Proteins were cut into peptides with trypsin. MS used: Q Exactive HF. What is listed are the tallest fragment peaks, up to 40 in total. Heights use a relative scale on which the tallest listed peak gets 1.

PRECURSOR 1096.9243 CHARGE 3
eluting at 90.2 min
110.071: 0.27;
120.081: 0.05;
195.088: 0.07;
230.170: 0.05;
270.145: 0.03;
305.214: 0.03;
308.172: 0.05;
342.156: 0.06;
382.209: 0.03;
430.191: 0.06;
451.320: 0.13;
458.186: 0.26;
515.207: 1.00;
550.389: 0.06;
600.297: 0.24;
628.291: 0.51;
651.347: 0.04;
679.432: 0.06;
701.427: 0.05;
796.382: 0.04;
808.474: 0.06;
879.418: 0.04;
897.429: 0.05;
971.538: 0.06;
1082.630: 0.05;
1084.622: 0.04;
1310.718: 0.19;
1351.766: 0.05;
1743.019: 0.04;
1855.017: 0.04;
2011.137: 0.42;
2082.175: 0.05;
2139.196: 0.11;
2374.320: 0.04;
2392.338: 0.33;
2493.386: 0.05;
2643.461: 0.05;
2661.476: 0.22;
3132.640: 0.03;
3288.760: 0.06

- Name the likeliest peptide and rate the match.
  [Acetyl]-MFHGIPATPGVGAPGNK[TMTpro]PELYEEVK[TMTpro]
Chance of being right: 0.99

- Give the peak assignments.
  {"y1 +K[TMTpro]": 451.320, "y2 +V": 550.389, "y3 +E": 679.432, "y4 +E": 808.474, "y5 +Y": 971.538, "y6 +L": 1084.622, "y8 +PE": 1310.718, "y9 +K[TMTpro]": 1743.019, "y12 +PGN": 2011.137, "y13 +A": 2082.175, "y14 +G": 2139.196, "y17 +PGV": 2392.338, "y18 +T": 2493.386, "y20 +PA": 2661.476, "b3 +[Acetyl]-MFH": 458.186, "b4 +G": 515.207, "b5 +I": 628.291, "b7 +PA": 796.382, "b8 +T": 897.429, "y17-H2O": 2374.320, "y20-H2O": 2643.461, "b8-H2O": 879.418, "a3": 430.191, "a5": 600.297, "p": 3288.760, "internal HG": 195.088, "internal PAT": 270.145, "internal HGI": 308.172, "internal FHG": 342.156, "internal PGVGA": 382.209, "internal PGNK[TMTpro]": 701.427, "immonium H": 110.071, "immonium F": 120.081, "cleaved tag": 305.214}

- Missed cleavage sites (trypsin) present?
  No, none.

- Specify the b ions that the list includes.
  b3, b4, b5, b7 and b8.

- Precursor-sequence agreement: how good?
  Computed m/z 1096.9243, giving 0.0 ppm error.